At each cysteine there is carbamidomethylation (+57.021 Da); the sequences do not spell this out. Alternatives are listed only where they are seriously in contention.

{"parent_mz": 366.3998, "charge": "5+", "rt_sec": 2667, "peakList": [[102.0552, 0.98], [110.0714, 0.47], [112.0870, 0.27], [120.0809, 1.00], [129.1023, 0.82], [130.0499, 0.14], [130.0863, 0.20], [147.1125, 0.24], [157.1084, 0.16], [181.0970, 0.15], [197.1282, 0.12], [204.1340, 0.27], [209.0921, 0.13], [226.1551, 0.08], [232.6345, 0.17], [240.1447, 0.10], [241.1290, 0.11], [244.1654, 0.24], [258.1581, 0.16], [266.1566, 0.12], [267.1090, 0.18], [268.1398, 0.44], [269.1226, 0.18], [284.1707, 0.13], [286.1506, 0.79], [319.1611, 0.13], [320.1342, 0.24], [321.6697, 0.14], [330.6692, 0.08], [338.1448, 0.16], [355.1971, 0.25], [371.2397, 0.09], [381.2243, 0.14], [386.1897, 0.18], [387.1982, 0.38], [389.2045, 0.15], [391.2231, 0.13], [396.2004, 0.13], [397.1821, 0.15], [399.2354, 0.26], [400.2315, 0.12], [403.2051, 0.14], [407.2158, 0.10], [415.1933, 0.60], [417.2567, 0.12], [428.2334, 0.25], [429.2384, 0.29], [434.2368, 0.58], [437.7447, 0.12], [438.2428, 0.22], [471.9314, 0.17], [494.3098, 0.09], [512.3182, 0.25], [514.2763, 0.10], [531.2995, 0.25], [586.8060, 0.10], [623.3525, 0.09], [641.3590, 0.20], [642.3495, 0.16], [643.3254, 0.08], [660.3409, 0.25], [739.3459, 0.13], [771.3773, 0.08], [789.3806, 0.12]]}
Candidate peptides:
#1 REELERILEENNRK: 99%
PTMs: none; Precursor error: +1.5 ppm; Explained intensity: 56%; Bond coverage: 10 of 13; Measured neutral mass: 1826.963 Da
Annotation: Imm-E at 102.06, y1-H2O at 129.10, b2 at 286.15, b3 at 415.19, y10+++ at 434.24, b2-H2O at 268.14, a3 at 387.20, Imm-R-NH3 at 112.09, LER internal at 399.24, y4 at 531.30, y5 at 660.34, LERI internal at 512.32, y1 at 147.11, y1-NH3 at 130.09, b2-NH3 at 269.12, y6-H2O++ at 386.19, y11+++ at 471.93, a2 at 258.16, b3-H2O at 397.18, LER-H2O internal at 381.22, y5-H2O++ at 321.67, y9+++ at 391.22, y3-NH3 at 400.23, y4++ at 266.16, y3 at 417.26, y6 at 789.38, y4-NH3 at 514.28, b6++ at 407.22, y6-H2O at 771.38

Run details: Species of origin: Homo sapiens. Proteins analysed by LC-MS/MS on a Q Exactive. Experimental condition: method: Q Exactive, LC-MS/MS. The digesting enzyme was trypsin. Frag. method: HCD.